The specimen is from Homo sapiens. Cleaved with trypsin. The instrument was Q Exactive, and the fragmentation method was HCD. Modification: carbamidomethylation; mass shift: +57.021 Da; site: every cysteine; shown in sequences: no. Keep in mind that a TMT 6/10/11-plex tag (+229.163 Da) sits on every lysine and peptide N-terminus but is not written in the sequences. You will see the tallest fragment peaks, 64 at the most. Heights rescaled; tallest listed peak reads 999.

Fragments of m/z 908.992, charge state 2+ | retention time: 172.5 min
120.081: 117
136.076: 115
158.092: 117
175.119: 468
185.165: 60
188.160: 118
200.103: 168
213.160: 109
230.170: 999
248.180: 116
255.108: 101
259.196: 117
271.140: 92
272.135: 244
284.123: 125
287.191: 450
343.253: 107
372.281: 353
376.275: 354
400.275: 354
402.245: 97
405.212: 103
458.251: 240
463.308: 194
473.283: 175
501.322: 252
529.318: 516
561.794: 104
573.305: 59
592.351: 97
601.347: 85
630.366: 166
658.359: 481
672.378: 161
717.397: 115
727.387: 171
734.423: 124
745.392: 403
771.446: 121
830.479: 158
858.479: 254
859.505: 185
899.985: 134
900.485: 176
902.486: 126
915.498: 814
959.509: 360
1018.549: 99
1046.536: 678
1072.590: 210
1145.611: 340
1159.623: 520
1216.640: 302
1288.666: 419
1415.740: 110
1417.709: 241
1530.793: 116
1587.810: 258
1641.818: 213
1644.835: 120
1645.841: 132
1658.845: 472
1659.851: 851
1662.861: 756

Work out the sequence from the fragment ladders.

Since the precursor at m/z 908.992 has charge 2+, its neutral mass is 1815.969 Da.

Beginning at water plus a proton (19.018), read the y ions from the C-terminus:
y1 175.119: +156.101 = R
y3 402.245: +227.126 = a gap consistent with A + R, or L/I + N, or Q + V
y4 473.283: +71.038 = A
y5 601.347: +128.064 = Q
y6 672.378: +71.031 = A
y7 771.446: +99.068 = V
y8 902.486: +131.040 = M
y9 959.509: +57.023 = G
y10 1072.590: +113.081 = L/I
y11 1159.623: +87.033 = S
y12 1288.666: +129.043 = E
y13 1417.709: +129.043 = E
y14 1530.793: +113.084 = L/I
Delta (MH+ - last y): 286.18 = G with the terminal +229.16

b series (read from the N-terminus; start 1.007, a proton):
b1 287.191: +286.184 = G with the terminal +229.16
b2 400.275: +113.084 = L/I
b3 529.318: +129.043 = E
b4 658.359: +129.041 = E
b5 745.392: +87.033 = S
b6 858.479: +113.087 = L/I
b7 915.498: +57.019 = G
b8 1046.536: +131.038 = M
b9 1145.611: +99.075 = V
b10 1216.640: +71.029 = A
b12 1415.740: +199.100 = a gap consistent with A + Q
Remainder from the last b ion to MH+ minus water: 383.23 = an unassigned stretch

From these steps alone: GLEESLGMVAQA(227.126 Da)R. Mass does not tell L from I, so L stands for either.

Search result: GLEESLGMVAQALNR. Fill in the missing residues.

- LN: calculated 227.127, observed 227.126
Calculated mass 1815.972 Da; observed 1815.969 Da.

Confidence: 0.99
Identified fragments: 158.092 [y1-NH3+], 175.119 [y1+], 200.103 [internal-AQ], 230.170 [tag ion], 259.196 [a1+], 271.140 [internal-AQA], 272.135 [y2-NH3+], 287.191 [b1+], 372.281 [a2+], 400.275 [b2+], 402.245 [y3+], 473.283 [y4+], 501.322 [a3+], 529.318 [b3+], 601.347 [y5+], 630.366 [a4+], 658.359 [b4+], 672.378 [y6+], 717.397 [a5+], 727.387 [b5-H2O+], 745.392 [b5+], 771.446 [y7+], 830.479 [a6+], 858.479 [b6+], 899.985 [precursor-H2O++], 900.485 [precursor-NH3++], 902.486 [y8+], 915.498 [b7+], 959.509 [y9+], 1018.549 [a8+], 1046.536 [b8+], 1072.590 [y10+], 1145.611 [b9+], 1159.623 [y11+], 1216.640 [b10+], 1288.666 [y12+], 1415.740 [b12+], 1417.709 [y13+], 1530.793 [y14+]